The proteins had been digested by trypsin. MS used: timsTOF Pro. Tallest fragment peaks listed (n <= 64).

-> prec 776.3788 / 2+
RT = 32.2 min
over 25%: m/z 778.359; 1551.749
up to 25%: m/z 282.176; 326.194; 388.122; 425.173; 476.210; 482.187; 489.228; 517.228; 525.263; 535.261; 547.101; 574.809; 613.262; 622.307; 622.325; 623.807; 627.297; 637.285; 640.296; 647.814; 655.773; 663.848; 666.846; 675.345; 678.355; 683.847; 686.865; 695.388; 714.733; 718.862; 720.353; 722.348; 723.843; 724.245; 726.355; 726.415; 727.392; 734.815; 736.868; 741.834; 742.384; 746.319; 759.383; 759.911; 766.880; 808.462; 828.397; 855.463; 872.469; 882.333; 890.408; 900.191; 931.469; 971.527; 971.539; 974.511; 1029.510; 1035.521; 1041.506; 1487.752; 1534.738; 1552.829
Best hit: DSSNLYLHM(ox)SQLK [0.90]
Molecular formula: C66H106N18O23S | Error: +2.0 ppm | Share of listed intensity explained: 41%
Fragment annotation:
- 489.228: a5
- 517.228: b5
- 574.809: y9++
- 622.325: y5
- 666.846: y11-NH3++
- 675.345: y11++
- 686.865: y12-CH4SO++
- 695.388: y6-CH4SO
- 718.862: y12++
- 759.383: y6
- 808.462: y7-CH4SO
- 872.469: y7
- 971.527: y8-CH4SO
- 1035.521: y8
- 1551.749: precursor